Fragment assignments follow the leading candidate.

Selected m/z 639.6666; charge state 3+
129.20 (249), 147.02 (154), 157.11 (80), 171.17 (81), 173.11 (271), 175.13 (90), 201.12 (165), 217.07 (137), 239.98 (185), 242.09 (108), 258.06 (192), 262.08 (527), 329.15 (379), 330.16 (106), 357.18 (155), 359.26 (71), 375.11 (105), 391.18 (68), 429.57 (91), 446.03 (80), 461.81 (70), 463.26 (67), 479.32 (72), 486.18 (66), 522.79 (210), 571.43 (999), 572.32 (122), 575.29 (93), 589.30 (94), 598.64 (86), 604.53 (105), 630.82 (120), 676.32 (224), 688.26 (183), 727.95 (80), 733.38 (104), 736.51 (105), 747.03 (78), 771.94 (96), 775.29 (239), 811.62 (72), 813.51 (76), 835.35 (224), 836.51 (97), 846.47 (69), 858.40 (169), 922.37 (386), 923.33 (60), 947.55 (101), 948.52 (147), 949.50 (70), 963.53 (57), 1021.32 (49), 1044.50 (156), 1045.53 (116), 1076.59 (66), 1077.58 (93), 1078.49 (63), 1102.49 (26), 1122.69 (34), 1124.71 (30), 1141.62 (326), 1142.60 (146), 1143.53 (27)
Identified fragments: 157.11 [y1-H2O], 175.13 [y1], 262.08 [b2], 329.15 [y3], 357.18 [b3-H2O], 375.11 [b3], 446.03 [b4], 522.79 [y9++], 571.43 [y10++], 604.53 [y5], 733.38 [y6], 736.51 [y13++], 771.94 [y14++], 846.47 [y7], 947.55 [y8], 1044.50 [y9], 1045.53 [y9 iso1], 1141.62 [y10], 1142.60 [y10 iso1]
Peptide call: FNIADNTPPTLEFKPGR
Estimated confidence: 0.99
Theoretical neutral mass: 1915.9792 Da
Intensity explained: 43%
Source protein: Bromodomain adjacent to zinc finger domain protein 1A (baz1a.L, A0A1L8FAQ0)
Location: 923-939
Precursor neutral mass: 1915.978 Da

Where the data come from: This sample is of Xenopus laevis origin. Conditions of this sample: material: egg extract; extract: biotinylated H3.3 N-terminal tail peptide pull-down, streptavidin beads. Proteolysis: trypsin. Run on Orbitrap Fusion, fragmented with HCD. Expect fragment mass errors of up to 0.5 m/z.